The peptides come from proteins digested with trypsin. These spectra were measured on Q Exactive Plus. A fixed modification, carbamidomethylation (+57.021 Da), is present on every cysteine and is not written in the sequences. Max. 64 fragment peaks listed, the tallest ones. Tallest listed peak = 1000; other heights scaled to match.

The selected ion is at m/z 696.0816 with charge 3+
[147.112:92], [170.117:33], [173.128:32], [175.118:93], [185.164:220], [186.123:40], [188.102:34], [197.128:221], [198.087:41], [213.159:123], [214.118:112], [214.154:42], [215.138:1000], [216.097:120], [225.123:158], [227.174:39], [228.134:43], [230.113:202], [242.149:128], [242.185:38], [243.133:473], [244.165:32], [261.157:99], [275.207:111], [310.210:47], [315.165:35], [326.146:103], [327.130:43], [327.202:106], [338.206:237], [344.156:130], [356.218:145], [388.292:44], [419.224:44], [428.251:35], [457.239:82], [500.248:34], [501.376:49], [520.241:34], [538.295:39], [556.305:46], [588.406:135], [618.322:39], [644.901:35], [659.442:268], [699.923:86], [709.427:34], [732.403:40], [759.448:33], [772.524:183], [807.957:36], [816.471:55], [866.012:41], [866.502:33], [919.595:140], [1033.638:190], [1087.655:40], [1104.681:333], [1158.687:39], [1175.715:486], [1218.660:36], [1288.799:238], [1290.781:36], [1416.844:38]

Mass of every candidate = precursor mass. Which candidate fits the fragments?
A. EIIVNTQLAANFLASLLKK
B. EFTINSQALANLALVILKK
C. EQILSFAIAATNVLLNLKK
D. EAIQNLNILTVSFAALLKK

A

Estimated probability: 99%
Matched peaks: 147.112 y1, 185.164 internal IV-CO, 186.123 internal VN-CO, 188.102 internal NT-CO, 198.087 internal NT-H2O, 213.159 internal IV, 214.118 internal VN, 214.154 internal QL-CO, 215.138 a2, 216.097 internal NT, 225.123 b2-H2O, 227.174 internal II, 230.113 internal TQ, 242.149 internal QL, 242.185 internal LK, 243.133 b2, 261.157 internal FL, 275.207 y2, 315.165 internal VNT, 326.146 internal NTQ-H2O, 327.202 internal IVN, 338.206 b3-H2O, 344.156 internal NTQ, 356.218 b3, 388.292 y3, 428.251 internal IVNT, 457.239 internal NTQL, 501.376 y4, 588.406 y5, 644.901 y12++, 659.442 y6, 699.923 y13-H2O++, 759.448 y14++, 772.524 y7, 807.957 y15-NH3++, 816.471 y15++, 866.012 y16++, 919.595 y8, 1033.638 y9, 1087.655 y10-NH3, 1104.681 y10, 1158.687 y11-NH3, 1175.715 y11, 1288.799 y12, 1416.844 y13